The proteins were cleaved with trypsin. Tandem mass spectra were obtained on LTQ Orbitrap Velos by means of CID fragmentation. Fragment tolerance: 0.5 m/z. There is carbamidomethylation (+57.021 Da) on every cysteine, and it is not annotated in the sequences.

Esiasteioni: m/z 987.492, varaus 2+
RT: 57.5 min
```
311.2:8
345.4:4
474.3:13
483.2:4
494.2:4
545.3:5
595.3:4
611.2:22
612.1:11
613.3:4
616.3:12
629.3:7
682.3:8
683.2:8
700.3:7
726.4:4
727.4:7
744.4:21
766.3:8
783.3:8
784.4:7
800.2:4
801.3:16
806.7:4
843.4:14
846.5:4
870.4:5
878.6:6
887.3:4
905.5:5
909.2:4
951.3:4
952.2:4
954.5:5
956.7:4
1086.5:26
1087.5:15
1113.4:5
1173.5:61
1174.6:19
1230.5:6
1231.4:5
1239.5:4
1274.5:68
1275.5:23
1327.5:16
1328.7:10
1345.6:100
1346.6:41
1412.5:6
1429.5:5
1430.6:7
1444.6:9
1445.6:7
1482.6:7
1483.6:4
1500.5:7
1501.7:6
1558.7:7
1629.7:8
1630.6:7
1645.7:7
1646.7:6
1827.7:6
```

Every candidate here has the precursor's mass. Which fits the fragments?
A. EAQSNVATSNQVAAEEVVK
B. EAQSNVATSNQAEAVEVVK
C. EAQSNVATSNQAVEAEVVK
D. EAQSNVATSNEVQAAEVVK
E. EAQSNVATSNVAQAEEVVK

The answer is EAQSNVATSNEVQAAEVVK, option D.

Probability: 99%
Ions assigned: {"1345.6": "y13", "1274.5": "y12", "1173.5": "y11", "1346.6": "y13+i", "1086.5": "y10", "1275.5": "y12+i", "611.2": "b6-H2O", "744.4": "y7", "1174.6": "y11+i", "1327.5": "y13-H2O", "801.3": "b8", "1087.5": "y10+i", "843.4": "y8", "474.3": "y4", "616.3": "y6", "1328.7": "y13-H2O+i", "1444.6": "y14", "783.3": "b8-H2O", "682.3": "b7-H2O", "1629.7": "b16", "629.3": "b6", "1645.7": "y16", "1558.7": "y15", "1630.6": "b16+i", "1500.5": "b15", "1445.6": "y14+i", "700.3": "b7", "727.4": "y7-NH3", "1482.6": "b15-H2O", "1827.7": "b18", "1501.7": "b15+i", "1230.5": "b12", "1412.5": "b14-NH3", "1646.7": "y16+i", "954.5": "y9-H2O", "870.4": "b9-H2O", "545.3": "y5", "1429.5": "b14", "1231.4": "b12+i", "1113.4": "b11-H2O", "887.3": "y17²⁺", "726.4": "y7-H2O"}